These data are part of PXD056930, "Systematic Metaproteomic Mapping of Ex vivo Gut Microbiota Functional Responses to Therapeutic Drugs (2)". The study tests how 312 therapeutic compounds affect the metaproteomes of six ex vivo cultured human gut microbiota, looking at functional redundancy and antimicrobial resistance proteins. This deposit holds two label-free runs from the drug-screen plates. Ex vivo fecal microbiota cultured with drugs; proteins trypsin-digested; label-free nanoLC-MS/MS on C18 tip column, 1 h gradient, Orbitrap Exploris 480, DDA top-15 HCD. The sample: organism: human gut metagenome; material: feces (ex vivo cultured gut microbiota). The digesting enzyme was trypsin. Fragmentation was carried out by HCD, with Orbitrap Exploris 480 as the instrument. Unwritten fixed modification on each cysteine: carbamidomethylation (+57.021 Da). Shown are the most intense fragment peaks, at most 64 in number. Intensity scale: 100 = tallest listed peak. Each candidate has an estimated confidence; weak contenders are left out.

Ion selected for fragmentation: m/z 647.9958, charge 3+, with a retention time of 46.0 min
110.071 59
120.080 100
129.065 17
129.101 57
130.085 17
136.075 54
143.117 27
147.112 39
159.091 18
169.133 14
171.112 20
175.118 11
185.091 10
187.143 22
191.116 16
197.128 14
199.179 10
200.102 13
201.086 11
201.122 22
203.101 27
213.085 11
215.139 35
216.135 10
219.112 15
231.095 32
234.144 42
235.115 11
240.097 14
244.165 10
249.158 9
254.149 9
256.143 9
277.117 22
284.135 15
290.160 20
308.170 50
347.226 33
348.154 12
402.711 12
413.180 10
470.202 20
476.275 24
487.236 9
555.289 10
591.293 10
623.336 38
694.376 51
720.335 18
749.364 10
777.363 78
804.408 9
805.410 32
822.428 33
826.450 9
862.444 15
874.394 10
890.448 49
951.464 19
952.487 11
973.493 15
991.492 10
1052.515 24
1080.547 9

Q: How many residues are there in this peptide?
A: Its length is 17 residues.

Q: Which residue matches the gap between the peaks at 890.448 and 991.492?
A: The match is threonine (T): gap 101.044, residue mass 101.048.

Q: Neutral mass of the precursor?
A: The calculation (m/z − 1.00728) × 3 returns 1940.966 Da.

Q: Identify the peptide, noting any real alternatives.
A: GLHPWEGITEQAFELSK 0.99

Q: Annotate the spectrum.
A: 147.112 y1 | 234.144 y2 | 347.226 y3 | 476.275 y4 | 623.336 y5 | 694.376 y6 | 822.428 y7 | 951.464 y8 | 1052.515 y9 | 171.112 b2 | 308.170 b3 | 591.293 b5 | 720.335 b6 | 777.363 b7 | 890.448 b8 | 991.492 b9 | 129.101 y1-H2O | 130.085 y1-NH3 | 216.135 y2-H2O | 804.408 y7-H2O | 805.410 y7-NH3 | 402.711 y7-H2O(2+) | 290.160 b3-H2O | 973.493 b9-H2O | 143.117 a2 | 749.364 a7 | 187.143 int IT-CO | 191.116 int AF-CO | 197.128 int IT-H2O | 200.102 int QA | 201.122 int LS | 203.101 int TE-CO | 213.085 int TE-H2O | 215.139 int IT | 219.112 int AF | 231.095 int TE | 256.143 int PW-CO | 277.117 int FE | 284.135 int PW | 348.154 int AFE | 413.180 int PWE | 470.202 int PWEG | 110.071 imm. H | 120.080 imm. F | 159.091 imm. W

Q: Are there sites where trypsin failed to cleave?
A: No missed sites.

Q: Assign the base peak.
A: The ion imm. F gives the peak at m/z 120.080; it corresponds to the immonium ion of phenylalanine.

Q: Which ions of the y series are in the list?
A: y1, y2, y3, y4, y5, y6, y7, y8 and y9.

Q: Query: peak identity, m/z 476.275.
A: Peak m/z 476.275 -> y4: the last 4 residues (ELSK), charge 1+.